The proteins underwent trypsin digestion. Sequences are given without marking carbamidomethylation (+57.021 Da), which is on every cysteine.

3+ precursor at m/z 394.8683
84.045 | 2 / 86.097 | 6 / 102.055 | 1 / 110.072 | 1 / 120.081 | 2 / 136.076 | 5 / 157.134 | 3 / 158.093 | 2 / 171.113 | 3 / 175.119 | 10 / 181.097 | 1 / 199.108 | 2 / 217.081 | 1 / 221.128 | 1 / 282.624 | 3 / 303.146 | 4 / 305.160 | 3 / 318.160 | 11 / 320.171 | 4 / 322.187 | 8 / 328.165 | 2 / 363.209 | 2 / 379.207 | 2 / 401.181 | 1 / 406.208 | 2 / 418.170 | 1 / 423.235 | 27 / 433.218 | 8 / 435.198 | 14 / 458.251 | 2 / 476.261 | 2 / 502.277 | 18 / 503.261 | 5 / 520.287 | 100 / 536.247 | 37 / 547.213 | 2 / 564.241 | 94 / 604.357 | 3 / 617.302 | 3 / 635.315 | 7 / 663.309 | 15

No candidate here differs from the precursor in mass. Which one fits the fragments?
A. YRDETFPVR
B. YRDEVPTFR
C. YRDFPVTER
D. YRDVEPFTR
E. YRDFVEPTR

YRDEVPTFR, listed as B. How many b and y ions match? 5 for A, 9 for B, 3 for C, 6 for D and 3 for E.

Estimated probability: 99%
Peak annotations: {"y1": 175.119, "y2": 322.187, "y3": 423.235, "y4": 520.287, "b2": 320.171, "b3": 435.198, "b4": 564.241, "b4^2": 282.624, "b5": 663.309, "y1-NH3": 158.093, "y2-NH3": 305.160, "y3-NH3": 406.208, "y4-H2O": 502.277, "y4-NH3": 503.261, "b2-NH3": 303.146, "b3-NH3": 418.170, "b4-NH3": 547.213, "a4": 536.247, "a5": 635.315, "PT-CO internal": 171.113, "PT-H2O internal": 181.097, "PT internal": 199.108, "imm. E-H2O": 84.045, "imm. E": 102.055, "imm. F": 120.081, "imm. Y": 136.076}